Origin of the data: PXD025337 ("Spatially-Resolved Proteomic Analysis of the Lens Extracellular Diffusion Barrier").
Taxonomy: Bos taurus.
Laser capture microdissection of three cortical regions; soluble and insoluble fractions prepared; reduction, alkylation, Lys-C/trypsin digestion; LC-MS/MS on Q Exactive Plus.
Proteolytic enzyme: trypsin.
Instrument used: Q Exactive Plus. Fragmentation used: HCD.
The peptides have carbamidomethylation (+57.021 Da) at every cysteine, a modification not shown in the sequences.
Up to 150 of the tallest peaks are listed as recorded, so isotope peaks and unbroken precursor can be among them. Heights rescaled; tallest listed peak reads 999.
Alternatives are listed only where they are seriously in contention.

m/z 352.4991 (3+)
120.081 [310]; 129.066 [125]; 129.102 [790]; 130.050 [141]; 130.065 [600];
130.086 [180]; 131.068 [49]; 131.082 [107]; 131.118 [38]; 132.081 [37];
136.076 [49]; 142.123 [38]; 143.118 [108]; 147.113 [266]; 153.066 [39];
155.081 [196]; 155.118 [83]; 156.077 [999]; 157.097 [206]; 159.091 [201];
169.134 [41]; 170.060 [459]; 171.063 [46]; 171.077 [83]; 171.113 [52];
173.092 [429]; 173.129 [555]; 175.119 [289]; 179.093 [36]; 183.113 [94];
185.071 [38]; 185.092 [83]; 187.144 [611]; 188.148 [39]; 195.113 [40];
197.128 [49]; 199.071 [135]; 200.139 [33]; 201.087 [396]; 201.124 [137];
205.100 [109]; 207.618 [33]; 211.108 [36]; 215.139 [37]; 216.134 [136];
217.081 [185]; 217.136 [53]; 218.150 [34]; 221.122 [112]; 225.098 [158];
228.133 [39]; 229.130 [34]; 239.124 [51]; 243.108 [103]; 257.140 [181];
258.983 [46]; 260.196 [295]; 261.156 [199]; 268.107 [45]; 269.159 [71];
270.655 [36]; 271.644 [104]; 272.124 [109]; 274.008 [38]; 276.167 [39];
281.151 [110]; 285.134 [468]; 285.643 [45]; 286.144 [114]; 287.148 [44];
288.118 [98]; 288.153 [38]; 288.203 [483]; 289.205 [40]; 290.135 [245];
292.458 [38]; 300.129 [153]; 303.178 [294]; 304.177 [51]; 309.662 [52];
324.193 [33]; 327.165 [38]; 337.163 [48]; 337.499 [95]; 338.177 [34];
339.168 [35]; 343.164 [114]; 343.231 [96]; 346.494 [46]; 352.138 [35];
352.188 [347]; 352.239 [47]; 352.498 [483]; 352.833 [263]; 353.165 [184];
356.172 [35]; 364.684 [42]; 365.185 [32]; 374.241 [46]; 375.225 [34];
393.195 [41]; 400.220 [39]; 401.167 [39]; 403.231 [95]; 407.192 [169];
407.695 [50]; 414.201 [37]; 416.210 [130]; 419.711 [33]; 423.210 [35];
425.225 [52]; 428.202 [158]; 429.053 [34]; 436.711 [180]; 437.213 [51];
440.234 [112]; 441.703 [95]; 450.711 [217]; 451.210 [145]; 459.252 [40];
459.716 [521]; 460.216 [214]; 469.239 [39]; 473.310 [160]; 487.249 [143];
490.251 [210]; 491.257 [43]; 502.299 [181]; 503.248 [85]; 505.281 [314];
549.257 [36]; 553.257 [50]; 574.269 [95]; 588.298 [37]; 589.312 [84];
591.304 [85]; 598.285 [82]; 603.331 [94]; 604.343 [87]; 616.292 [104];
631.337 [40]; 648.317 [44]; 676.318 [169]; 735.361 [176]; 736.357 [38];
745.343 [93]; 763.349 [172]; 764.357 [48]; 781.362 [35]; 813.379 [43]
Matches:
  HFREWGSH	99%
Elemental formula: C48H62N16O12
Monoisotopic mass: 1054.4733 Da
Mass error: +2.0 ppm
Share of listed intensity explained: 26%
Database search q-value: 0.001
Species: Bos taurus
Neutral mass: 1054.475 Da
Cleavage: one end was not made by the enzyme
Labelled peaks:
ion	m/z
y_1+	156.077
y_2+	243.108
y_3+	300.129
y_7++	459.716
b_2+	285.134
b_3++	221.122
b_4++	285.643
b_6+	813.379
b_6++	407.192
b_7++	450.711
y_2-H2O+	225.098
b_4-NH3+	553.257
b_7-H2O++	441.703
a_2+	257.140
precursor-H2O+++	346.494
precursor+++	352.498
immonium F	120.081
immonium W	159.091
precursor+++ M+1	352.833
precursor+++ M+2	353.165
b_6++ M+1	407.695
b_7++ M+1	451.210
y_7++ M+1	460.216